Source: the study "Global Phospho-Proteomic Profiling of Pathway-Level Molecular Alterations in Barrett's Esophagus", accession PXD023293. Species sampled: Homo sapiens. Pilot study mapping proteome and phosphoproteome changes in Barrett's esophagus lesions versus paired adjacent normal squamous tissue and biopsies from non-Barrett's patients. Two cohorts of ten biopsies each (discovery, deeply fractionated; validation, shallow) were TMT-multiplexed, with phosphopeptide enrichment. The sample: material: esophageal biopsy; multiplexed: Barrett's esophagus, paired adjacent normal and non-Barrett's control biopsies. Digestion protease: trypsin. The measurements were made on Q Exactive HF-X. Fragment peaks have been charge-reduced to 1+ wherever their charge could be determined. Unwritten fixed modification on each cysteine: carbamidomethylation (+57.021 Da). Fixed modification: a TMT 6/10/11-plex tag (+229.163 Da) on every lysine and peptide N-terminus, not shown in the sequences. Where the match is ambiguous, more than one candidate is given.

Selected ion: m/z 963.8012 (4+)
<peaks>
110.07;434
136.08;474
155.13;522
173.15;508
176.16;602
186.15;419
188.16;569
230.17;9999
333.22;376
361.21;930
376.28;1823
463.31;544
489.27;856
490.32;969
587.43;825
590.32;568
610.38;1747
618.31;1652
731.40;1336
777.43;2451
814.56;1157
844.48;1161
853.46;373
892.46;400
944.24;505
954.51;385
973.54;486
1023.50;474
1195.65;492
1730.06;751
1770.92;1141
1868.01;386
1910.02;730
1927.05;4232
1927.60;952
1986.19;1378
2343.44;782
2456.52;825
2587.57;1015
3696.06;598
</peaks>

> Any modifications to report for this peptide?
No, none.

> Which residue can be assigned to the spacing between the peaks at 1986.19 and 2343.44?
Gap: 357.25 | Match: lysine (K) with a TMT 6/10/11-plex tag | Residue mass: 357.26

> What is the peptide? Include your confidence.
KLNVTEQEKIDKLMIEMDGTENK, 99%

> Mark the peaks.
230.17 is tag ion, 376.28 is y1+, 490.32 is y2+, 587.43 is b1+, 777.43 is y5+, 814.56 is b3+, 892.46 is y6+, 1023.50 is y7+, 1986.19 is b11+, 2343.44 is b12+, 2456.52 is b13+, 2587.57 is b14+

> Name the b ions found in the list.
b1, b3, b11, b12, b13 and b14.